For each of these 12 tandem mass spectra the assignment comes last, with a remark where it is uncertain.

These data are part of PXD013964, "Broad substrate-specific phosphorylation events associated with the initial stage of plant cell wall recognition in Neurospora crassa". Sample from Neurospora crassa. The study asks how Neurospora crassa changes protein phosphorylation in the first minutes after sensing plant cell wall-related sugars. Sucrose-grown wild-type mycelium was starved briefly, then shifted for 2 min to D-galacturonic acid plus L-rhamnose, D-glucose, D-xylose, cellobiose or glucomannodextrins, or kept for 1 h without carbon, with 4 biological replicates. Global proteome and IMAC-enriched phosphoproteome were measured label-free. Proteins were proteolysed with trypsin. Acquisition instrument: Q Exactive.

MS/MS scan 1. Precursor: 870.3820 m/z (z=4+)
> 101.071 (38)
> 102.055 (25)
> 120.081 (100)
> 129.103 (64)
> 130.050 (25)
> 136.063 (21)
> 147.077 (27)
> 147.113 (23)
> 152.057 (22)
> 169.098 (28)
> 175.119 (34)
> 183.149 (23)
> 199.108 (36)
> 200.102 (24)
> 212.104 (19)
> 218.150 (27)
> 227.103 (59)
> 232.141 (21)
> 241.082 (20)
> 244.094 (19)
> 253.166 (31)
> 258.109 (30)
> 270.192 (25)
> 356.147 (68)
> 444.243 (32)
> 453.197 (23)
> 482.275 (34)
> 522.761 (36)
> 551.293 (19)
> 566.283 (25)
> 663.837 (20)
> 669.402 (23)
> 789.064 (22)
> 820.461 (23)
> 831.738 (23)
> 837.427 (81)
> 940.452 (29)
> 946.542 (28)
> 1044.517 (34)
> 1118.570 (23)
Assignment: KPALEDEDS(ph)DVEFQDAPEEPIPPT(ph)PKPEAK [0.60]
Precursor neutral mass: 3477.499 Da
Peak identities:
> 101.071 (38) imm(Q)
> 102.055 (25) imm(E)
> 120.081 (100) imm(F)
> 129.103 (64) y1-H2O
> 130.050 (25) unassigned
> 136.063 (21) unassigned
> 147.077 (27) unassigned
> 147.113 (23) y1
> 152.057 (22) unassigned
> 169.098 (28) unassigned
> 175.119 (34) unassigned
> 183.149 (23) unassigned
> 199.108 (36) unassigned
> 200.102 (24) unassigned
> 212.104 (19) unassigned
> 218.150 (27) y2
> 227.103 (59) unassigned
> 232.141 (21) unassigned
> 241.082 (20) unassigned
> 244.094 (19) unassigned
> 253.166 (31) unassigned
> 258.109 (30) unassigned
> 270.192 (25) unassigned
> 356.147 (68) PEE internal
> 444.243 (32) y4
> 453.197 (23) PEEP internal
> 482.275 (34) unassigned
> 522.761 (36) y9 2+
> 551.293 (19) unassigned
> 566.283 (25) PEEPI internal
> 663.837 (20) unassigned
> 669.402 (23) y6
> 789.064 (22) unassigned
> 820.461 (23) unassigned
> 831.738 (23) unassigned
> 837.427 (81) unassigned
> 940.452 (29) unassigned
> 946.542 (28) y9-H3PO4
> 1044.517 (34) y9
> 1118.570 (23) unassigned

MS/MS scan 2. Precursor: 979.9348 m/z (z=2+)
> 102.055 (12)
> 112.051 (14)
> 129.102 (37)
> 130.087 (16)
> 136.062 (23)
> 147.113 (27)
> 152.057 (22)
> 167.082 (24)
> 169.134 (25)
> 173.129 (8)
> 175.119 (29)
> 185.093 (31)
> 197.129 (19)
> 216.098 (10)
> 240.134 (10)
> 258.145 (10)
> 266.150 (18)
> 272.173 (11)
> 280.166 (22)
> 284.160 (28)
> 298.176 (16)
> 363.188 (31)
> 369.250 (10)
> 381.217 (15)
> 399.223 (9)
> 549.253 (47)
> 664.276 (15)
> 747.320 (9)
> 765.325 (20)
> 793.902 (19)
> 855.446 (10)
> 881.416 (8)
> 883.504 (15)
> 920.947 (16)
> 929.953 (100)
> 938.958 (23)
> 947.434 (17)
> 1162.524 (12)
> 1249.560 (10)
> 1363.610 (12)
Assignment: VPSLTNSSQS(ph)ITDGESEK [0.85] / VPSLTNSS(ph)QSITDGESEK [0.10]
Mods: phosphorylation on S10 | Elemental formula: C76H128N21O37P | Precursor neutral mass: 1957.855 Da | Residues the ladder does not order: V1-P2, L4-I11, G14-E15, S16-E17
Peak identities, assuming the first:
> 102.055 (12) imm(E)
> 112.051 (14) unassigned
> 129.102 (37) y1-H2O
> 130.087 (16) y1-NH3
> 136.062 (23) unassigned
> 147.113 (27) y1
> 152.057 (22) unassigned
> 167.082 (24) PS-H2O internal
> 169.134 (25) a2
> 173.129 (8) unassigned
> 175.119 (29) unassigned
> 185.093 (31) PS internal
> 197.129 (19) b2
> 216.098 (10) TN internal
> 240.134 (10) unassigned
> 258.145 (10) y2-H2O
> 266.150 (18) b3-H2O
> 272.173 (11) unassigned
> 280.166 (22) PSL-H2O internal
> 284.160 (28) b3
> 298.176 (16) PSL internal
> 363.188 (31) y3
> 369.250 (10) unassigned
> 381.217 (15) unassigned
> 399.223 (9) PSLT internal
> 549.253 (47) y5
> 664.276 (15) y6
> 747.320 (9) y7-H2O
> 765.325 (20) y7
> 793.902 (19) unassigned
> 855.446 (10) unassigned
> 881.416 (8) y17-H3PO4 2+
> 883.504 (15) unassigned
> 920.947 (16) unassigned
> 929.953 (100) unassigned
> 938.958 (23) unassigned
> 947.434 (17) y9-H3PO4
> 1162.524 (12) y11-H3PO4
> 1249.560 (10) y12-H3PO4
> 1363.610 (12) y13-H3PO4

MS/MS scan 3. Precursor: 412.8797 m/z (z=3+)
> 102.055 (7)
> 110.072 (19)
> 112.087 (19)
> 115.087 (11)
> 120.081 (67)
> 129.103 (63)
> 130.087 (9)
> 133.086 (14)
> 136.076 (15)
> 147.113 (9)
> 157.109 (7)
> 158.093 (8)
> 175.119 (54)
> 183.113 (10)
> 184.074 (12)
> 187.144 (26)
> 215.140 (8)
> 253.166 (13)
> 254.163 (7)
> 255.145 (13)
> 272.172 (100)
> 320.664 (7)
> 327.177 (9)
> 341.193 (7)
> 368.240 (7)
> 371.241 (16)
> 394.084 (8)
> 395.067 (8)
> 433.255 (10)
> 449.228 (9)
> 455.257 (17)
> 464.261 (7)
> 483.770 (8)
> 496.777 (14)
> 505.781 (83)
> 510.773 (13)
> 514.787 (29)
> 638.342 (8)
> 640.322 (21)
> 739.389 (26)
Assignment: KKNNDTSSTGGK [0.90]
Mods: none | Elemental formula: C48H85N17O21 | Precursor neutral mass: 1235.617 Da | Residues the ladder does not order: N4-S7, S8-G11
Peak identities:
> 102.055 (7) unassigned
> 110.072 (19) unassigned
> 112.087 (19) unassigned
> 115.087 (11) unassigned
> 120.081 (67) unassigned
> 129.103 (63) b2 2+
> 130.087 (9) y1-NH3
> 133.086 (14) unassigned
> 136.076 (15) unassigned
> 147.113 (9) y1
> 157.109 (7) unassigned
> 158.093 (8) unassigned
> 175.119 (54) unassigned
> 183.113 (10) unassigned
> 184.074 (12) unassigned
> 187.144 (26) unassigned
> 215.140 (8) unassigned
> 253.166 (13) unassigned
> 254.163 (7) unassigned
> 255.145 (13) unassigned
> 272.172 (100) unassigned
> 320.664 (7) unassigned
> 327.177 (9) unassigned
> 341.193 (7) unassigned
> 368.240 (7) unassigned
> 371.241 (16) b3
> 394.084 (8) unassigned
> 395.067 (8) unassigned
> 433.255 (10) unassigned
> 449.228 (9) y5
> 455.257 (17) unassigned
> 464.261 (7) unassigned
> 483.770 (8) unassigned
> 496.777 (14) unassigned
> 505.781 (83) unassigned
> 510.773 (13) unassigned
> 514.787 (29) unassigned
> 638.342 (8) unassigned
> 640.322 (21) unassigned
> 739.389 (26) unassigned

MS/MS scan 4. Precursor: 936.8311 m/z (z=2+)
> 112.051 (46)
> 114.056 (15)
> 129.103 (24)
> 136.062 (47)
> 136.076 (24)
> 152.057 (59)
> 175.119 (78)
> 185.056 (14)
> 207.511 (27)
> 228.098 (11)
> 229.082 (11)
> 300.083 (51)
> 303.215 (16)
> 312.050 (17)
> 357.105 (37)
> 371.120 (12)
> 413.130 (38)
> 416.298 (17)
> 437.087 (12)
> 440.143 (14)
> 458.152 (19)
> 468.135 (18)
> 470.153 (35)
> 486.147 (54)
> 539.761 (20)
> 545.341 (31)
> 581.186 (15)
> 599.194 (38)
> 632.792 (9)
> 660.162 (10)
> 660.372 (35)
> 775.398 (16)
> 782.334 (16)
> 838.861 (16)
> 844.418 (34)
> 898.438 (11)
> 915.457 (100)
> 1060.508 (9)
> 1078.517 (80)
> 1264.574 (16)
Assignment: (ac)-ADS(ph)DGEYAS(ph)DDELKR [0.99]
Mods: acetylation on the N-terminus, phosphorylation on S3 and phosphorylation on S9 | Elemental formula: C69H107N19O38P2 | Precursor neutral mass: 1871.648 Da | Residues the ladder does not order: S3-S9
Peak identities:
> 112.051 (46) unassigned
> 114.056 (15) b1
> 129.103 (24) unassigned
> 136.062 (47) unassigned
> 136.076 (24) imm(Y)
> 152.057 (59) unassigned
> 175.119 (78) y1
> 185.056 (14) unassigned
> 207.511 (27) unassigned
> 228.098 (11) unassigned
> 229.082 (11) b2
> 300.083 (51) unassigned
> 303.215 (16) y2
> 312.050 (17) unassigned
> 357.105 (37) unassigned
> 371.120 (12) unassigned
> 413.130 (38) b4-H3PO4
> 416.298 (17) y3
> 437.087 (12) unassigned
> 440.143 (14) unassigned
> 458.152 (19) unassigned
> 468.135 (18) unassigned
> 470.153 (35) b5-H3PO4
> 486.147 (54) unassigned
> 539.761 (20) y9-H3PO4 2+
> 545.341 (31) y4
> 581.186 (15) unassigned
> 599.194 (38) b6-H3PO4
> 632.792 (9) y11-H3PO4 2+
> 660.162 (10) unassigned
> 660.372 (35) y5
> 775.398 (16) y6
> 782.334 (16) unassigned
> 838.861 (16) unassigned
> 844.418 (34) y7-H3PO4
> 898.438 (11) unassigned
> 915.457 (100) y8-H3PO4
> 1060.508 (9) unassigned
> 1078.517 (80) y9-H3PO4
> 1264.574 (16) y11-H3PO4

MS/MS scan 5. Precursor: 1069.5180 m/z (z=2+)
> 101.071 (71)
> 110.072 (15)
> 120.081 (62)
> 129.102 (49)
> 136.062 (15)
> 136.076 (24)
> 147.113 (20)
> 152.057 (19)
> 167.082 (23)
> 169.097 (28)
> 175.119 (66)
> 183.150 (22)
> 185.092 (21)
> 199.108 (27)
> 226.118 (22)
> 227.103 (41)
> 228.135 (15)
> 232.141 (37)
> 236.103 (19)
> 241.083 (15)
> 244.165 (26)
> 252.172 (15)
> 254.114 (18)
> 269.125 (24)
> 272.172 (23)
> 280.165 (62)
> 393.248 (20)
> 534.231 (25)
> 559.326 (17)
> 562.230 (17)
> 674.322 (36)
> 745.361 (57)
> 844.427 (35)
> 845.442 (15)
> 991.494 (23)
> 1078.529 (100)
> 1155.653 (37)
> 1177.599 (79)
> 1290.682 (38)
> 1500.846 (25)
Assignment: ASQPSS(ph)PLLVSFVAGQGAEGR [0.60] / ASQPS(ph)SPLLVSFVAGQGAEGR [0.30] / AS(ph)QPSSPLLVSFVAGQGAEGR [0.10]
Precursor neutral mass: 2137.021 Da
Peak identities, assuming the first:
> 101.071 (71) imm(Q)
> 110.072 (15) unassigned
> 120.081 (62) imm(F)
> 129.102 (49) unassigned
> 136.062 (15) unassigned
> 136.076 (24) unassigned
> 147.113 (20) unassigned
> 152.057 (19) unassigned
> 167.082 (23) PS-H2O internal
> 169.097 (28) unassigned
> 175.119 (66) y1
> 183.150 (22) unassigned
> 185.092 (21) PS internal
> 199.108 (27) unassigned
> 226.118 (22) QP internal
> 227.103 (41) unassigned
> 228.135 (15) VAG internal
> 232.141 (37) y2
> 236.103 (19) unassigned
> 241.083 (15) unassigned
> 244.165 (26) unassigned
> 252.172 (15) unassigned
> 254.114 (18) unassigned
> 269.125 (24) b3-H2O
> 272.172 (23) unassigned
> 280.165 (62) unassigned
> 393.248 (20) unassigned
> 534.231 (25) unassigned
> 559.326 (17) unassigned
> 562.230 (17) PSS(ph)PL internal
> 674.322 (36) y7
> 745.361 (57) y8
> 844.427 (35) y9
> 845.442 (15) unassigned
> 991.494 (23) y10
> 1078.529 (100) y11
> 1155.653 (37) unassigned
> 1177.599 (79) y12
> 1290.682 (38) y13
> 1500.846 (25) unassigned

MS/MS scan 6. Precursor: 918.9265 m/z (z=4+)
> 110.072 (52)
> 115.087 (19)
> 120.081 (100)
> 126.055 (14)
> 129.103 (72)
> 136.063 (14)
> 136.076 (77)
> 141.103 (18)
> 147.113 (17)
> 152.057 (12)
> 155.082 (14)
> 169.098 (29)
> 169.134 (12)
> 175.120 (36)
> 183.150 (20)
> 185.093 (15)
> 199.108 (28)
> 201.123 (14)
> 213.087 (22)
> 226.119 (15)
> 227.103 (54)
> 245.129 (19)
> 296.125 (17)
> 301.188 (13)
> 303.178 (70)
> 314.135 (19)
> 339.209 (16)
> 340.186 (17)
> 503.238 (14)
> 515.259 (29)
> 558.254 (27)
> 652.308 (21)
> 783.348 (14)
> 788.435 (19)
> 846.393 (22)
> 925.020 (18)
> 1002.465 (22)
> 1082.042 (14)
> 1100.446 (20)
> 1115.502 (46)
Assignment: RLS(ph)GEGEGYAPDTPPPGLASPAPFIPGDGHHPDQR [0.85]
Mods: phosphorylation on S3 | Elemental formula: C158H235N46O54P | Precursor neutral mass: 3671.677 Da | Residues the ladder does not order: R1-A10, P11-P14, P15-I25, P26-D28, G29-H31, P32-D33
Peak identities:
> 110.072 (52) imm(H)
> 115.087 (19) unassigned
> 120.081 (100) imm(F)
> 126.055 (14) unassigned
> 129.103 (72) unassigned
> 136.063 (14) unassigned
> 136.076 (77) imm(Y)
> 141.103 (18) AP-CO internal
> 147.113 (17) unassigned
> 152.057 (12) unassigned
> 155.082 (14) PG internal
> 169.098 (29) AP internal
> 169.134 (12) unassigned
> 175.120 (36) y1
> 183.150 (20) unassigned
> 185.093 (15) SP internal
> 199.108 (28) TP internal
> 201.123 (14) unassigned
> 213.087 (22) PD internal
> 226.119 (15) unassigned
> 227.103 (54) unassigned
> 245.129 (19) PF internal
> 296.125 (17) PDT-H2O internal
> 301.188 (13) unassigned
> 303.178 (70) y2
> 314.135 (19) PDT internal
> 339.209 (16) unassigned
> 340.186 (17) unassigned
> 503.238 (14) unassigned
> 515.259 (29) y4
> 558.254 (27) y10 2+
> 652.308 (21) unassigned
> 783.348 (14) unassigned
> 788.435 (19) unassigned
> 846.393 (22) y7
> 925.020 (18) unassigned
> 1002.465 (22) b10-H3PO4
> 1082.042 (14) y21 2+
> 1100.446 (20) b10
> 1115.502 (46) y10

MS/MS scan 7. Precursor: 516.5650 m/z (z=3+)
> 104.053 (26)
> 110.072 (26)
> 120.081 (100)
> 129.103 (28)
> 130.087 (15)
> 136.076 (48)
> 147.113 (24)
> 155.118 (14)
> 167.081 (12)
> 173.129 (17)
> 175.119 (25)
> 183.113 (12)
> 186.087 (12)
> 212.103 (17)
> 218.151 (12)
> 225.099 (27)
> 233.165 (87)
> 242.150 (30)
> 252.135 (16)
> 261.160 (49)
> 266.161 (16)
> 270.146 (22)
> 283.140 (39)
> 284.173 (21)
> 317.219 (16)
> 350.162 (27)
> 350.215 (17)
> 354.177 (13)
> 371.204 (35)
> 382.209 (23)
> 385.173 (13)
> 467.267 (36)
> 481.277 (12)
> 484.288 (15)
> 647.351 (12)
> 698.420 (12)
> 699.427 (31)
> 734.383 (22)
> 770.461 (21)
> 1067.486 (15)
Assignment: IS(ph)SISDMSYLSHK [0.90] / ISS(ph)ISDMSYLSHK [0.10]
Mods: phosphorylation on S2 | Elemental formula: C63H103N16O25PS | Precursor neutral mass: 1546.673 Da | Residues the ladder does not order: I1-I4, S5-M7
Peak identities, assuming the first:
> 104.053 (26) imm(M)
> 110.072 (26) imm(H)
> 120.081 (100) unassigned
> 129.103 (28) y1-H2O
> 130.087 (15) y1-NH3
> 136.076 (48) imm(Y)
> 147.113 (24) y1
> 155.118 (14) unassigned
> 167.081 (12) unassigned
> 173.129 (17) unassigned
> 175.119 (25) unassigned
> 183.113 (12) b2-H3PO4
> 186.087 (12) unassigned
> 212.103 (17) unassigned
> 218.151 (12) unassigned
> 225.099 (27) unassigned
> 233.165 (87) unassigned
> 242.150 (30) unassigned
> 252.135 (16) unassigned
> 261.160 (49) unassigned
> 266.161 (16) y2-H2O
> 270.146 (22) b3-H3PO4
> 283.140 (39) unassigned
> 284.173 (21) y2
> 317.219 (16) unassigned
> 350.162 (27) unassigned
> 350.215 (17) unassigned
> 354.177 (13) y3-NH3
> 371.204 (35) y3
> 382.209 (23) unassigned
> 385.173 (13) unassigned
> 467.267 (36) unassigned
> 481.277 (12) unassigned
> 484.288 (15) y4
> 647.351 (12) y5
> 698.420 (12) unassigned
> 699.427 (31) unassigned
> 734.383 (22) y6
> 770.461 (21) unassigned
> 1067.486 (15) y9

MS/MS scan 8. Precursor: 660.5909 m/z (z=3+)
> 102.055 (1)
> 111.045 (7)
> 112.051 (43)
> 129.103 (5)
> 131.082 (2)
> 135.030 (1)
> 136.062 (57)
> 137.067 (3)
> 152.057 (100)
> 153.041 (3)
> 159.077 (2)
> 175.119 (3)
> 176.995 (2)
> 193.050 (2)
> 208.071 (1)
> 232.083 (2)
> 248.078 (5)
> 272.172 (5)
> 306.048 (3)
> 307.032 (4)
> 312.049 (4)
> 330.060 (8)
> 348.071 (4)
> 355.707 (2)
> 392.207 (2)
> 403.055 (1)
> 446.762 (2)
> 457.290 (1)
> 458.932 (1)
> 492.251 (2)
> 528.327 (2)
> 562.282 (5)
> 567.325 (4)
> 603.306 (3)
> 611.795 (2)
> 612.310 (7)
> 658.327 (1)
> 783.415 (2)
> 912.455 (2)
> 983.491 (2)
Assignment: (pyro)-QRT(ph)AEADDEDGAGTTSHR [0.45] / (pyro)-QRTAEADDEDGAGTTS(ph)HR [0.05]
Precursor neutral mass: 1978.751 Da
Peak identities, assuming the first:
> 102.055 (1) imm(E)
> 111.045 (7) unassigned
> 112.051 (43) unassigned
> 129.103 (5) unassigned
> 131.082 (2) unassigned
> 135.030 (1) unassigned
> 136.062 (57) unassigned
> 137.067 (3) unassigned
> 152.057 (100) unassigned
> 153.041 (3) unassigned
> 159.077 (2) unassigned
> 175.119 (3) y1
> 176.995 (2) unassigned
> 193.050 (2) unassigned
> 208.071 (1) unassigned
> 232.083 (2) unassigned
> 248.078 (5) unassigned
> 272.172 (5) unassigned
> 306.048 (3) unassigned
> 307.032 (4) unassigned
> 312.049 (4) unassigned
> 330.060 (8) unassigned
> 348.071 (4) unassigned
> 355.707 (2) unassigned
> 392.207 (2) unassigned
> 403.055 (1) unassigned
> 446.762 (2) unassigned
> 457.290 (1) unassigned
> 458.932 (1) unassigned
> 492.251 (2) unassigned
> 528.327 (2) unassigned
> 562.282 (5) unassigned
> 567.325 (4) unassigned
> 603.306 (3) unassigned
> 611.795 (2) unassigned
> 612.310 (7) unassigned
> 658.327 (1) y6
> 783.415 (2) unassigned
> 912.455 (2) unassigned
> 983.491 (2) unassigned

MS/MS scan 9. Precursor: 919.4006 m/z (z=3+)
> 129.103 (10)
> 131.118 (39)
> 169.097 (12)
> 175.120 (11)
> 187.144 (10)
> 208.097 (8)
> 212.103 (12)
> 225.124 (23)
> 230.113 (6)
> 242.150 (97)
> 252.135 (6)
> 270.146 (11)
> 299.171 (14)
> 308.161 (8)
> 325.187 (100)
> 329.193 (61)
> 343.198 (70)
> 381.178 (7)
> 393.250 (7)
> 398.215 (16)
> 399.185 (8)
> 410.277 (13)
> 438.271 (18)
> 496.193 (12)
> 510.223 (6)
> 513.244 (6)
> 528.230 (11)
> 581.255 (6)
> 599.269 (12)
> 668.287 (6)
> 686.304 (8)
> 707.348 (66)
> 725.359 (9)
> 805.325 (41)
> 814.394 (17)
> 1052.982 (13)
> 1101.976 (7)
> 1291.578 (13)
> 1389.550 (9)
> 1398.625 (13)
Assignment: LQTIPATEEASKPSGMET(ph)PPDS(ph)PGR [0.80] / LQTIPATEEASKPS(ph)GMETPPDS(ph)PGR [0.05]
Precursor neutral mass: 2755.180 Da
Peak identities, assuming the first:
> 129.103 (10) unassigned
> 131.118 (39) unassigned
> 169.097 (12) PA internal
> 175.120 (11) y1
> 187.144 (10) unassigned
> 208.097 (8) unassigned
> 212.103 (12) QT-H2O internal
> 225.124 (23) b2-NH3
> 230.113 (6) QT internal
> 242.150 (97) b2
> 252.135 (6) PAT-H2O internal
> 270.146 (11) PAT internal
> 299.171 (14) unassigned
> 308.161 (8) unassigned
> 325.187 (100) b3-H2O
> 329.193 (61) y3
> 343.198 (70) b3
> 381.178 (7) unassigned
> 393.250 (7) unassigned
> 398.215 (16) y4-H3PO4
> 399.185 (8) PATE internal
> 410.277 (13) unassigned
> 438.271 (18) b4-H2O
> 496.193 (12) y4
> 510.223 (6) unassigned
> 513.244 (6) y5-H3PO4
> 528.230 (11) PATEE internal
> 581.255 (6) unassigned
> 599.269 (12) PATEEA internal
> 668.287 (6) unassigned
> 686.304 (8) unassigned
> 707.348 (66) y7-H3PO4
> 725.359 (9) unassigned
> 805.325 (41) y7
> 814.394 (17) unassigned
> 1052.982 (13) unassigned
> 1101.976 (7) y21-H3PO4 2+
> 1291.578 (13) unassigned
> 1389.550 (9) y13-H3PO4
> 1398.625 (13) unassigned

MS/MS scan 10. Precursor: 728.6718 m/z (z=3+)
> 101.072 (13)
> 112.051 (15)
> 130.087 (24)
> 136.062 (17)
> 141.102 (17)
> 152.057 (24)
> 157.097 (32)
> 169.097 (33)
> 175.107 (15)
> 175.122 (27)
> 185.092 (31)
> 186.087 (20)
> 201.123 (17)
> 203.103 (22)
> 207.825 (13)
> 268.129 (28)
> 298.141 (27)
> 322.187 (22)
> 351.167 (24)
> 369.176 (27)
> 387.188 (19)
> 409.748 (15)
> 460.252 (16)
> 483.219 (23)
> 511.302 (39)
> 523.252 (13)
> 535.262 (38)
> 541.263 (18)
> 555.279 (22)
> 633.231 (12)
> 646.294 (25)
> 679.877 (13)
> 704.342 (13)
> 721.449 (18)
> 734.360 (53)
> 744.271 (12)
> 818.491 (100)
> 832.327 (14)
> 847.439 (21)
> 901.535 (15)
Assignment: TTPSTTPAPAEGQIAQGSS(ph)FR [0.60] / TTPSTTPAPAEGQIAQGS(ph)SFR [0.30]
Precursor neutral mass: 2182.994 Da
Peak identities, assuming the first:
> 101.072 (13) imm(Q)
> 112.051 (15) unassigned
> 130.087 (24) unassigned
> 136.062 (17) unassigned
> 141.102 (17) unassigned
> 152.057 (24) unassigned
> 157.097 (32) unassigned
> 169.097 (33) unassigned
> 175.107 (15) a2
> 175.122 (27) y1
> 185.092 (31) b2-H2O
> 186.087 (20) unassigned
> 201.123 (17) unassigned
> 203.103 (22) b2
> 207.825 (13) unassigned
> 268.129 (28) unassigned
> 298.141 (27) PAE internal
> 322.187 (22) y2
> 351.167 (24) unassigned
> 369.176 (27) b4-H2O
> 387.188 (19) b4
> 409.748 (15) unassigned
> 460.252 (16) unassigned
> 483.219 (23) PAEGQ internal
> 511.302 (39) unassigned
> 523.252 (13) PAPAEG internal
> 535.262 (38) y5-H3PO4
> 541.263 (18) unassigned
> 555.279 (22) PSTTPA internal
> 633.231 (12) y5
> 646.294 (25) unassigned
> 679.877 (13) unassigned
> 704.342 (13) unassigned
> 721.449 (18) unassigned
> 734.360 (53) y7-H3PO4
> 744.271 (12) y6-NH3
> 818.491 (100) unassigned
> 832.327 (14) y7
> 847.439 (21) y8-H3PO4
> 901.535 (15) unassigned

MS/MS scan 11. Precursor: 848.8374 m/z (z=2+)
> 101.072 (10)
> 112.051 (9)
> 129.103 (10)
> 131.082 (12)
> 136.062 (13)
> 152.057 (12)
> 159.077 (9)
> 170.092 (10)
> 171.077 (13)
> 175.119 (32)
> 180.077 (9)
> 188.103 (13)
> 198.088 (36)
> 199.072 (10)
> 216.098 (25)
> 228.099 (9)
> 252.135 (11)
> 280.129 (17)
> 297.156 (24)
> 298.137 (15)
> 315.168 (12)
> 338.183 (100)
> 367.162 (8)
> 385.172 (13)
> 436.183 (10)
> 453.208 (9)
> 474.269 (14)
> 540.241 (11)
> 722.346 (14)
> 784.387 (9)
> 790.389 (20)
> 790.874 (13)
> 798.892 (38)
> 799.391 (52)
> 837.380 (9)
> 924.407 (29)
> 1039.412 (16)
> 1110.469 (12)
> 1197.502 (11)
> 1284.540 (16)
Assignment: QSVSSADSDS(ph)LSDYR [0.95]
Mods: phosphorylation on S10 | Elemental formula: C64H102N19O33P | Precursor neutral mass: 1695.660 Da | Residues the ladder does not order: Q1-S2, S4-L11
Peak identities:
> 101.072 (10) a1
> 112.051 (9) unassigned
> 129.103 (10) unassigned
> 131.082 (12) SA-CO internal
> 136.062 (13) unassigned
> 152.057 (12) unassigned
> 159.077 (9) SA internal
> 170.092 (10) unassigned
> 171.077 (13) unassigned
> 175.119 (32) y1
> 180.077 (9) unassigned
> 188.103 (13) a2
> 198.088 (36) b2-H2O
> 199.072 (10) b2-NH3
> 216.098 (25) b2
> 228.099 (9) unassigned
> 252.135 (11) unassigned
> 280.129 (17) unassigned
> 297.156 (24) b3-H2O
> 298.137 (15) b3-NH3
> 315.168 (12) b3
> 338.183 (100) y2
> 367.162 (8) unassigned
> 385.172 (13) b4-NH3
> 436.183 (10) y3-NH3
> 453.208 (9) y3
> 474.269 (14) unassigned
> 540.241 (11) y4
> 722.346 (14) y6-H3PO4
> 784.387 (9) unassigned
> 790.389 (20) unassigned
> 790.874 (13) unassigned
> 798.892 (38) unassigned
> 799.391 (52) unassigned
> 837.380 (9) y7-H3PO4
> 924.407 (29) y8-H3PO4
> 1039.412 (16) unassigned
> 1110.469 (12) y10-H3PO4
> 1197.502 (11) y11-H3PO4
> 1284.540 (16) y12-H3PO4

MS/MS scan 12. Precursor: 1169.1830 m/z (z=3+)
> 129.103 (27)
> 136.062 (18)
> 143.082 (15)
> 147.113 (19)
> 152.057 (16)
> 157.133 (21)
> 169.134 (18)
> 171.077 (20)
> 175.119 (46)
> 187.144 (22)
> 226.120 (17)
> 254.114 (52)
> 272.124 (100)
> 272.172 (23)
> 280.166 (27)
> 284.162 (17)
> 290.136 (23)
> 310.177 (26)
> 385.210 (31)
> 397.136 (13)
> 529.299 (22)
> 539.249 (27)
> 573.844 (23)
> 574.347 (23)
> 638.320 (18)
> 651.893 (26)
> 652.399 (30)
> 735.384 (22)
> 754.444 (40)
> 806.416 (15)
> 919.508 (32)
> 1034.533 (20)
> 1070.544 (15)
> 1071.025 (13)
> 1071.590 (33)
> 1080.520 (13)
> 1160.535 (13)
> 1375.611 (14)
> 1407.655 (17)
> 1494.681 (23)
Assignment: TSTISS(ph)VGTGTDTATNTATNHNSGDDLASC(cam)TVLR [0.20] / TSTIS(ph)SVGTGTDTATNTATNHNSGDDLASC(cam)TVLR [0.10]
Precursor neutral mass: 3504.527 Da
Peak identities, assuming the first:
> 129.103 (27) unassigned
> 136.062 (18) unassigned
> 143.082 (15) unassigned
> 147.113 (19) unassigned
> 152.057 (16) unassigned
> 157.133 (21) unassigned
> 169.134 (18) unassigned
> 171.077 (20) b2-H2O
> 175.119 (46) y1
> 187.144 (22) unassigned
> 226.120 (17) unassigned
> 254.114 (52) unassigned
> 272.124 (100) b3-H2O
> 272.172 (23) unassigned
> 280.166 (27) unassigned
> 284.162 (17) unassigned
> 290.136 (23) b3
> 310.177 (26) unassigned
> 385.210 (31) b4-H2O
> 397.136 (13) unassigned
> 529.299 (22) unassigned
> 539.249 (27) unassigned
> 573.844 (23) unassigned
> 574.347 (23) unassigned
> 638.320 (18) unassigned
> 651.893 (26) unassigned
> 652.399 (30) unassigned
> 735.384 (22) y6
> 754.444 (40) unassigned
> 806.416 (15) y7
> 919.508 (32) y8
> 1034.533 (20) y9
> 1070.544 (15) unassigned
> 1071.025 (13) unassigned
> 1071.590 (33) unassigned
> 1080.520 (13) unassigned
> 1160.535 (13) unassigned
> 1375.611 (14) y27 2+
> 1407.655 (17) y13
> 1494.681 (23) unassigned